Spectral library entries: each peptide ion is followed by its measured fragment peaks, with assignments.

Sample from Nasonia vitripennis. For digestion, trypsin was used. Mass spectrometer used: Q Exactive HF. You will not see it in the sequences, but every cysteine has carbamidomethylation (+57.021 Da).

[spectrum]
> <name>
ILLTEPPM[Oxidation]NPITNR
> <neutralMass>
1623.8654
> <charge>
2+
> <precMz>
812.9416
1055.525(100) <y9>
528.268(78) <y9++>
991.527(49) <y9-CH4SO>
227.175(46) <b2>
199.180(24) <a2>
496.268(21) <y9-CH4SO++>
1285.616(17) <y11>
439.254(16)
326.171(14) <int LTE-H2O>
457.266(14) <int LLTE>
120.081(13)
129.102(12)
600.342(12) <y5>
1069.523(12)
1184.573(11) <y10>
958.475(11) <y8>
344.182(11) <int LTE>
799.445(10)
215.138(9) <int LT>
136.075(9)
423.294(9) <b4-H2O>
310.211(8)
712.406(8)
340.257(8) <b3>
197.128(7) <int LT-H2O>
1221.607(7)
175.118(7) <y1>
1185.561(7)
1398.690(7) <y12>
273.132(6)
147.113(6)
441.304(6) <b4>
951.482(6)
219.149(6)
552.334(6) <b5-H2O>
800.436(6)
1151.561(6)
301.131(4)
247.143(3)
479.740(3) <y8++>
Match confidence: secure, 99%

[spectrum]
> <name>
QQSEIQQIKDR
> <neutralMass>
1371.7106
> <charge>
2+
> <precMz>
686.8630
678.352(100) <precursor-NH3++>
677.856(76) <precursor-H2O++>
1116.599(29) <y9>
787.440(22) <y6>
175.119(20) <y1>
669.348(15)
669.841(14)
418.240(12) <y3>
900.525(12) <y7>
659.383(11) <y5>
456.171(10) <b4-NH3>
240.097(9) <b2-NH3>
129.102(9)
257.124(9) <b2>
531.325(9) <y4>
290.145(8) <y2>
327.128(8) <b3-NH3>
239.113(8) <b2-H2O>
438.160(7)
146.092(7)
902.925(7)
136.076(7)
217.082(6) <int SE>
1029.575(6) <y8>
199.071(6) <int SE-H2O>
101.071(5) <a1>
569.254(5) <b5-NH3>
734.331(5)
244.165(5)
201.087(5)
1198.513(5)
558.800(4) <y9++>
770.422(4) <y6-NH3>
614.319(4) <y10-NH3++>
147.113(4)
450.765(4) <y7++>
668.854(4)
1180.587(4) <b10-H2O>
1058.450(3)
889.885(3)
Match confidence: secure, 99%